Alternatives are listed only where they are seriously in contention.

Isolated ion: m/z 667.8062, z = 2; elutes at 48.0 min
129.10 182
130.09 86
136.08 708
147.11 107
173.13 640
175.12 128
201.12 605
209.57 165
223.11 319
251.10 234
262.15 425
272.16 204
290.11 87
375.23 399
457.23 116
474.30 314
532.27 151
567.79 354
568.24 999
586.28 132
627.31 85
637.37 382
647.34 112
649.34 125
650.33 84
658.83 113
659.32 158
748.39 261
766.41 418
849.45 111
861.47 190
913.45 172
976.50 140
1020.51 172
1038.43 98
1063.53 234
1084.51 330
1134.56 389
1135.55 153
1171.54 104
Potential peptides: {"YSGNM(ox)EYVISR": "confident, 99%"}
Mods: oxidation on M5
Molecular formula: C57H87N15O20S
Calculated mass: 1333.5973 Da
Share of listed intensity explained: 57%
Bond coverage: 9 of 10
Order not shown by the fragments: G3-N4
Peak labels: [(136.08, "imm Y"), (173.13, "internal IS-CO"), (175.12, "y1"), (201.12, "internal IS"), (223.11, "a2"), (251.10, "b2"), (262.15, "y2"), (290.11, "b3-H2O"), (375.23, "y3"), (457.23, "y7++"), (474.30, "y4"), (586.28, "y10++"), (637.37, "y5"), (766.41, "y6"), (849.45, "y7-CH4SO"), (913.45, "y7"), (1020.51, "y9-CH4SO"), (1084.51, "y9"), (1171.54, "y10")]

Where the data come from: The origin of the sample is Homo sapiens. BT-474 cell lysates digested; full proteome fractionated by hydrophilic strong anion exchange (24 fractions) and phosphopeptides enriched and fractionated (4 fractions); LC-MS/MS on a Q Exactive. Proteolysis: trypsin. Note that fragmentation was by HCD.